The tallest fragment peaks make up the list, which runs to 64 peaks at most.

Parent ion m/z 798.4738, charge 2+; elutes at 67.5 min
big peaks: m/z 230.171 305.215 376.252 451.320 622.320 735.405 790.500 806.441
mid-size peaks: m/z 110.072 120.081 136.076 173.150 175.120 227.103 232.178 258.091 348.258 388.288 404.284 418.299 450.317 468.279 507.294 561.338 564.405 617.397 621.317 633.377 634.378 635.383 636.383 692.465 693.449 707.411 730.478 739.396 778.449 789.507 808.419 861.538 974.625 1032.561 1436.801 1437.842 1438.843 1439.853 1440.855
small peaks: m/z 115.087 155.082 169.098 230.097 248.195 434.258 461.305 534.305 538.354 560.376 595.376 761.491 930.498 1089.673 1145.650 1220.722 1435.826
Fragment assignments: AP internal at 169.098, PE internal at 227.103, whole tag at 305.215, a1 at 348.258, b1 at 376.252, y1 at 451.320, b2 at 507.294, y2 at 564.405, b3 at 622.320, y3 at 693.449, a4 at 707.411, b4 at 735.405, a5 at 778.449, y4 at 790.500, b5 at 806.441, y5 at 861.538, y6 at 974.625
Match: (tmtpro)-AMDIAPELK(tmtpro) [99%]
Molecular formula: C59[13C]14H124N12[15N]4O20S | Monoisotopic mass: 1594.9250 Da | Error: +5.1 ppm | Bonds covered: 8 of 8 | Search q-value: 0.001

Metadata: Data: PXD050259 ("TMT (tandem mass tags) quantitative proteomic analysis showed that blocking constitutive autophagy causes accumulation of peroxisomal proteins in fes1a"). Sample organism: Arabidopsis thaliana. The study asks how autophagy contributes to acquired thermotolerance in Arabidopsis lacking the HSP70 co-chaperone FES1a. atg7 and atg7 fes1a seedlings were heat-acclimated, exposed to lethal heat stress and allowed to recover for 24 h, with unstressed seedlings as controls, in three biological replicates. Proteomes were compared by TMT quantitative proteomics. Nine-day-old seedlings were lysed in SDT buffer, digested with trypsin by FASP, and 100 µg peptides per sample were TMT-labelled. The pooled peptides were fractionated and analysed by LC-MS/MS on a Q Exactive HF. Sample details: material: seedlings; medium: MS solid medium. Digestion was done with trypsin. Peptides were fragmented with HCD and the spectra were recorded on Q Exactive HF.